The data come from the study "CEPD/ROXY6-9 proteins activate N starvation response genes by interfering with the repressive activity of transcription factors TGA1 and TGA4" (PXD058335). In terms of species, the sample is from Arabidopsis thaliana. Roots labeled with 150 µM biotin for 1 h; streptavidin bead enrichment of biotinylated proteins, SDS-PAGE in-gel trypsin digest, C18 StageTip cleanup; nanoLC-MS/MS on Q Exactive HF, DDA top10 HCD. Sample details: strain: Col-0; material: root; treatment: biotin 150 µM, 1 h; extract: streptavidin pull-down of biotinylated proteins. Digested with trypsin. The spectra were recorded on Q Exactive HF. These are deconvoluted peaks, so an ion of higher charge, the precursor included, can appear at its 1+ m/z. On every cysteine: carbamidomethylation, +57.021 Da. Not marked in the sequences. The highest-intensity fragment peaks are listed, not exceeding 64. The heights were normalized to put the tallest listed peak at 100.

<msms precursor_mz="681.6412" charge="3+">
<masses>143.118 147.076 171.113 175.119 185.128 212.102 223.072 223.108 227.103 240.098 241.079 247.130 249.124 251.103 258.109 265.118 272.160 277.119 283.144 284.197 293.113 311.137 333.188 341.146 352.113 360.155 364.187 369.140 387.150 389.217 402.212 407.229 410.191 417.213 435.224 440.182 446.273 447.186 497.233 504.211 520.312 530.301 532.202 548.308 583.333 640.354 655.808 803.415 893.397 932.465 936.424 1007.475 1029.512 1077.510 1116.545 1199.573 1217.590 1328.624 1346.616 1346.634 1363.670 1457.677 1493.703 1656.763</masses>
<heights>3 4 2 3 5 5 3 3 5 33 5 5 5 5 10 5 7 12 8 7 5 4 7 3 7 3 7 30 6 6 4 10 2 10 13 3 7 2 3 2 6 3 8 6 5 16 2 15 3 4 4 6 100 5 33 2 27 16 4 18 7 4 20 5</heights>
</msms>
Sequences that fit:
#1 EQEYFETSPEYGHLASR (0.99)
Mods: none
Elemental formula: C90H127N23O32
Calculated monoisotopic mass: 2041.9017 Da
Precursor mass error: +0.0 ppm
Explained intensity: 74%
Bonds covered: 14 of 16
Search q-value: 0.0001
Source protein: Phragmoplastin DRP1C (DRP1C, Q8LF21)
Residues: 262-278
Neutral mass: 2041.902 Da
Residues whose order the peaks leave open: E1-Q2, A15-S16
Ions assigned: y1 (175.119), y3 (333.188), y4 (446.273), y5 (583.333), y6 (640.354), y7 (803.415), y7++ (402.212), y8 (932.465), y9 (1029.512), y10 (1116.545), y11 (1217.590), y12 (1346.634), y13 (1493.703), y14 (1656.763), b2 (258.109), b3 (387.150), y11-H2O (1199.573), y12-H2O (1328.624), b2-H2O (240.098), b2-NH3 (241.079), b3-H2O (369.140), b4-H2O (532.202), internal LA (185.128), internal PE (227.103), internal FE-CO (249.124), internal EY-CO (265.118), internal LAS (272.160), internal FE (277.119), internal YF-CO (283.144), internal EY (293.113), internal YF (311.137), internal EYF (440.182), internal PEYG (447.186)